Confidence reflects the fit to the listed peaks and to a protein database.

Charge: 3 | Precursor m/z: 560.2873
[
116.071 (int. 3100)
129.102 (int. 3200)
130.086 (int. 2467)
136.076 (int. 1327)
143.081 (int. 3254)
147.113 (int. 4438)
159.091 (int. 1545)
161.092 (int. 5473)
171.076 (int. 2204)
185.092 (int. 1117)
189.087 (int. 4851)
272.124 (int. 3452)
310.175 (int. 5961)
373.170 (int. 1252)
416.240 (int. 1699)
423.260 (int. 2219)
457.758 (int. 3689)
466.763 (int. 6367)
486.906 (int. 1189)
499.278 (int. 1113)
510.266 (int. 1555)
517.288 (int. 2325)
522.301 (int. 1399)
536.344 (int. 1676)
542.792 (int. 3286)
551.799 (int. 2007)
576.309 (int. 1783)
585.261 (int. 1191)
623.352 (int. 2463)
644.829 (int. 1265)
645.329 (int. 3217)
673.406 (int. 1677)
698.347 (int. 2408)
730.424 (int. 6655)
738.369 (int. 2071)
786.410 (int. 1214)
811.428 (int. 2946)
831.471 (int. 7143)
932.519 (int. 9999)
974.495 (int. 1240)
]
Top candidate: AEHERLMHVSNLSR, 0.60
Peak assignments: 576.309 (y5)
Probably co-isolated: STTTGHLIYK [z=2] - 147.113 (y1); 189.087 (b2); 310.175 (y2); 423.260 (y3); 536.344 (y4); 585.261 (b6); 673.406 (y5); 698.347 (b7); 730.424 (y6); 811.428 (b8); 831.471 (y7); 932.519 (y8); 974.495 (b9)

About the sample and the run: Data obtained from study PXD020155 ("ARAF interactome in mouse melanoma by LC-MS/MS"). The sample derives from Mus musculus. Experimental condition: strain: NRAS-mutated mouse melanoma cells; material: cultured melanoma cells; medium: HAM F-12 with 10% fetal bovine serum; extract: anti-ARAF immunoprecipitation, on-bead tryptic digest. Digestion was done with trypsin. Instrument: Q Exactive HF-X; fragmentation: HCD.